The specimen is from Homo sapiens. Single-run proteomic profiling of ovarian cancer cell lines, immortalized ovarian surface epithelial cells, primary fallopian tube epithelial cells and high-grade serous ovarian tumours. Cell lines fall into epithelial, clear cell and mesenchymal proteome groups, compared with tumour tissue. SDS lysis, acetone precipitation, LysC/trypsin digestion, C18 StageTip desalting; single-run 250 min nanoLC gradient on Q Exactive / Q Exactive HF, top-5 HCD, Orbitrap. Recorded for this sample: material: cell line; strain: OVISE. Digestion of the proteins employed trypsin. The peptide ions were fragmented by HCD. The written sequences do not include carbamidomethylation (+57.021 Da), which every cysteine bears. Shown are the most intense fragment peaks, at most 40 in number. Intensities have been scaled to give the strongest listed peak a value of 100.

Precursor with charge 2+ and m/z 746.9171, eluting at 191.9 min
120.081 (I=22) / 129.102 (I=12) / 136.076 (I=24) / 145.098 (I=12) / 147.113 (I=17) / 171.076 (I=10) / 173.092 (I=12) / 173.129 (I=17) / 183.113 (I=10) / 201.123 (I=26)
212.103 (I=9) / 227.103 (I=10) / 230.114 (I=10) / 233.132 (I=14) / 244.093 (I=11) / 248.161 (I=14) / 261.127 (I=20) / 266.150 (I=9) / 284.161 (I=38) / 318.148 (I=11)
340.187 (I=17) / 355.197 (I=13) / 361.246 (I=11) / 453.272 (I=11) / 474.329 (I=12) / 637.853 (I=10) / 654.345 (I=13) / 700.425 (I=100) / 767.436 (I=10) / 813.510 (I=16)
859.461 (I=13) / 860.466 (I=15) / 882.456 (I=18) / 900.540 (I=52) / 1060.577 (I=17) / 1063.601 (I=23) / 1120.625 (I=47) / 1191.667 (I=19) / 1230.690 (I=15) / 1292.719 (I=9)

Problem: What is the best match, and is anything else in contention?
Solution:
1. ISTAGYSIPELLTK: 99%

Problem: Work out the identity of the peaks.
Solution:
* 700.425 = y6
* 900.540 = y8
* 1120.625 = y10
* 284.161 = b3-H2O
* 201.123 = b2
* 136.076 = imm. Y
* 1063.601 = y9
* 1191.667 = y11
* 147.113 = y1
* 173.129 = a2
* 340.187 = int(IPE)
* 813.510 = y7
* 248.161 = y2
* 355.197 = b4-H2O
* 129.102 = y1-H2O
* 145.098 = int(TA-CO)
* 173.092 = int(TA)
* 474.329 = y4
* 453.272 = int(IPEL)
* 361.246 = y3
* 183.113 = b2-H2O
* 637.853 = y12-H2O++
* 227.103 = int(PE)
* 230.114 = int(TAG)
* 212.103 = int(TAG-H2O)
* 1292.719 = y12

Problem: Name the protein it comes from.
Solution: Tumor necrosis factor receptor superfamily member EDAR (EDAR, Q9UNE0), residues 401 to 414.

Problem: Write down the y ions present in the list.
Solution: y1, y2, y3, y4, y6, y7, y8, y9, y10, y11 and y12.